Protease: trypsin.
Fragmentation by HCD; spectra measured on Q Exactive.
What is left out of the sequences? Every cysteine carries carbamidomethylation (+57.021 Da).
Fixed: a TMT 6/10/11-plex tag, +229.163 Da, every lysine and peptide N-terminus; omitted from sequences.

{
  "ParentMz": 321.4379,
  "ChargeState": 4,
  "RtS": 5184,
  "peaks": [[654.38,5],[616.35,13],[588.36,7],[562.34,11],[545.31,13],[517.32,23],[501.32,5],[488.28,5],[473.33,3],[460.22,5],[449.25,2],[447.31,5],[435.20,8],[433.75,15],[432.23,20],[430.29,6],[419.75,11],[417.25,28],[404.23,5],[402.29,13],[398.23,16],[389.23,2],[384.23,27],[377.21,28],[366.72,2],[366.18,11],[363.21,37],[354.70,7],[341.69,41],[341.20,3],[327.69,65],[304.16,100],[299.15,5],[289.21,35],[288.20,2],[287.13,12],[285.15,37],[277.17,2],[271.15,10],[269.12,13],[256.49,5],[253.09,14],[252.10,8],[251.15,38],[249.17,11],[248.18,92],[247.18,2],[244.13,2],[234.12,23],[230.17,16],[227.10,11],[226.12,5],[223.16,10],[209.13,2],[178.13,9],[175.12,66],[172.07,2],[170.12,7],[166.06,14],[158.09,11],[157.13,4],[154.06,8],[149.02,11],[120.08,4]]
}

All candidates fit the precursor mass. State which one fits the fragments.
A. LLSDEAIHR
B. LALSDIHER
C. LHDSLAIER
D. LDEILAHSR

Option C.

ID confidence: 95%
Ion assignments: 158.09 y1-17, 175.12 y1, 209.13 y3(2+), 230.17 cleaved tag, 287.13 y2-17, 304.16 y2, 341.69 b4(2+), 389.23 b5-18(2+), 398.23 b5(2+), 417.25 y3, 433.75 b6(2+), 488.28 y4